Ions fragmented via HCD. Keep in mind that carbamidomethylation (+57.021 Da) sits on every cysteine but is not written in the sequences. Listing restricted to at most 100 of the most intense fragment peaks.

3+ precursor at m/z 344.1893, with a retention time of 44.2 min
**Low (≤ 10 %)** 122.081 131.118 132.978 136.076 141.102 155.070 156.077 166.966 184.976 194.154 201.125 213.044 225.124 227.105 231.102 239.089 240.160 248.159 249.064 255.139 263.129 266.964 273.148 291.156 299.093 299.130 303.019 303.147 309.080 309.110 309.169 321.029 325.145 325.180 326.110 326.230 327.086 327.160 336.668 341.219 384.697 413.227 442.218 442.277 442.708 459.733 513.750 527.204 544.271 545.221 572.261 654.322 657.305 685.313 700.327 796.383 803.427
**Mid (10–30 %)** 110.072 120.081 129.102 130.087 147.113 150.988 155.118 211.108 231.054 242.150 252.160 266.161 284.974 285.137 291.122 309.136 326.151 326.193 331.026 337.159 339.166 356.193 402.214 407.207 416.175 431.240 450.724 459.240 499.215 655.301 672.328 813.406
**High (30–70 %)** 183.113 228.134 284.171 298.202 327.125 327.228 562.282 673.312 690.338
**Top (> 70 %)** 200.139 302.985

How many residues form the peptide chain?
The peptide is 8 residues long.

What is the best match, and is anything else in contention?
INLQMFHK (99%)

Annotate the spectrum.
200.139 a2, 562.282 y4, 673.312 y5-17, 690.338 y5, 228.134 b2, 284.171 y2, 110.072 imm. H, 120.081 imm. F, 266.161 y2-18, 431.240 y3, 147.113 y1, 337.159 y5-17^2+, 129.102 y1-18, 416.175 MFH internal, 402.214 y6^2+, 459.240 y7^2+, 450.724 y7-17^2+, 211.108 b2-17, 356.193 NLQ internal, 130.087 y1-17, 341.219 b3, 413.227 y3-18, 803.427 y6, 544.271 y4-18

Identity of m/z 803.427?
Ion: y6. m/z: 803.427. Corresponds to the last 6 residues (LQMFHK), charge 1+.